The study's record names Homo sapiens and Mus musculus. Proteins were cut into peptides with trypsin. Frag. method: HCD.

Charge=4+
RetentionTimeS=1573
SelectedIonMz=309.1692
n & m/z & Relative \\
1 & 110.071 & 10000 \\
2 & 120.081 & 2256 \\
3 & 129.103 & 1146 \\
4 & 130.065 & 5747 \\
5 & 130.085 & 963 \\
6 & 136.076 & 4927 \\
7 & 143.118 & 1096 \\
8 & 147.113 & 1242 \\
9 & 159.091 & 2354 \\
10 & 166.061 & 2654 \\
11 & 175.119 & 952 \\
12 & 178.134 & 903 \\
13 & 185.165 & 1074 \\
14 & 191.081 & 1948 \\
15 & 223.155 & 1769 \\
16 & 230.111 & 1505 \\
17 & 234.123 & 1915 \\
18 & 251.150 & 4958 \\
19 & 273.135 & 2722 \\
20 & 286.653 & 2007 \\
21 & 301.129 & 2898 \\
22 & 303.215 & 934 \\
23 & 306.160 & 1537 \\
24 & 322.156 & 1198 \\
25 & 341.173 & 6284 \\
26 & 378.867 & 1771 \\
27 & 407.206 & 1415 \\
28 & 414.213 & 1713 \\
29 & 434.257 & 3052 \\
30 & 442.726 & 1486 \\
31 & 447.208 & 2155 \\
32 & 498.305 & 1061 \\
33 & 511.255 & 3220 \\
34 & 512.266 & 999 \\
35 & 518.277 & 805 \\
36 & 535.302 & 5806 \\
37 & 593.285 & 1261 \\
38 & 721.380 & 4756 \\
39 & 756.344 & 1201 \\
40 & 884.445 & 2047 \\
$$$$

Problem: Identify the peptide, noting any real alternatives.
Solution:
* VLHYWTMRK | confident, 99%

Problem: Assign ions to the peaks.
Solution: Imm-H 110.071; y1-H2O 129.103; y1-NH3 130.085; Imm-Y 136.076; y1 147.113; Imm-W 159.091; a2 185.165; int. LH-CO 223.155; int. LH 251.150; int. HY-CO 273.135; int. HY 301.129; y2 303.215; y7+++ 341.173; y8+++ 378.867; int. LHY 414.213; y3 434.257; y6++ 442.726; y7++ 511.255; y4-NH3 518.277; y4 535.302; y5 721.380; y6 884.445

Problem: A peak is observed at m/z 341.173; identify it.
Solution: The ion y7+++ accounts for m/z 341.173: the last 7 residues (HYWTMRK), charge 3+.

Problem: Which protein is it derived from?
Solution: Triple functional domain protein (TRIO, O75962, Homo sapiens), residues 1123 to 1131; the same sequence is also encoded elsewhere (other genes: 1).